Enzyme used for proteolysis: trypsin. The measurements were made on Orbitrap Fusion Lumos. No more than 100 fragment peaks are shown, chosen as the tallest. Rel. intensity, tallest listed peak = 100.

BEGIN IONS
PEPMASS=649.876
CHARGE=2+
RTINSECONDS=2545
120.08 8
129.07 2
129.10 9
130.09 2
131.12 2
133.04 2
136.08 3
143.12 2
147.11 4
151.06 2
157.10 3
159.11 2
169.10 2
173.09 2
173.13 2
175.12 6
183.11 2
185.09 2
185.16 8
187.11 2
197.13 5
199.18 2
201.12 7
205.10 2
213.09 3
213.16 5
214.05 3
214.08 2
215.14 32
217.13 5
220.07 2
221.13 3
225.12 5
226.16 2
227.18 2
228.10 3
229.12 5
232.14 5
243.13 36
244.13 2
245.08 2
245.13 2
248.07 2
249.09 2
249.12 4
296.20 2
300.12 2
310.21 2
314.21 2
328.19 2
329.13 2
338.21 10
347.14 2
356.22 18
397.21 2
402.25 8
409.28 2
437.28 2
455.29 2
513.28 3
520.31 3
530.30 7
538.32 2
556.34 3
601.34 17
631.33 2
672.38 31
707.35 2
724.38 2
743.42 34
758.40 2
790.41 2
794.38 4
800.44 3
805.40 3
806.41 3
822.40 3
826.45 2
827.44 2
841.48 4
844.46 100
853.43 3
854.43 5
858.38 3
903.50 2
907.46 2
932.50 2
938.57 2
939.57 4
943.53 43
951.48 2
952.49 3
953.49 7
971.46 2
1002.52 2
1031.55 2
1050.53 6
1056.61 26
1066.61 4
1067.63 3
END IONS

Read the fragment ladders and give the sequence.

At charge 2+, a precursor m/z of 649.876 gives a neutral mass of 1297.737 Da.

Start at 19.018 (water plus a proton) and follow the y series from the C-terminus:
y1 175.12: +156.10 = R
y2 232.14: +57.02 = G
y4 402.25: +170.11 = a gap, perhaps A + V, or G + L/I
y5 530.30: +128.05 = Q
y6 601.34: +71.04 = A
y7 672.38: +71.04 = A
y8 743.42: +71.04 = A
y9 844.46: +101.04 = T
y10 943.53: +99.07 = V
y11 1056.61: +113.08 = L/I
From the end of the y ladder to the whole peptide (MH+): 242.13 = a gap, perhaps E + L/I, or K + N

b series, N-terminal residue first, counted from a proton (1.007):
b2 243.13: +242.12 = a gap, perhaps E + L/I, or K + N
b3 356.22: +113.09 = L/I
b4 455.29: +99.07 = V

Result: (242.12 Da)LVTAAAQ(170.11 Da)GR, incomplete where a mass is shown. I and L are not distinguished.

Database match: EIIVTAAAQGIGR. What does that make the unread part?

The gap of 242.12 is EI, calculated 242.127.
The gap of 170.11 is GI, calculated 170.106.
Whole peptide: calculated 1297.735 Da, measured 1297.737.

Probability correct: 0.99
Ions assigned:
173.09: int. TA
173.13: int. VT-28
175.12: y1
183.11: int. VT-18
185.16: int. IV-28
199.18: int. II-28
201.12: int. VT
213.16: int. IV
215.14: a2
225.12: b2-18
227.18: int. II
232.14: y2
243.13: b2
244.13: int. TAA
296.20: int. IVT-18
314.21: int. IVT
338.21: b3-18
356.22: b3
402.25: y4
437.28: b4-18
455.29: b4
513.28: y5-17
530.30: y5
538.32: b5-18
601.34: y6
672.38: y7
743.42: y8
826.45: y9-18
827.44: y9-17
844.46: y9
943.53: y10
1056.61: y11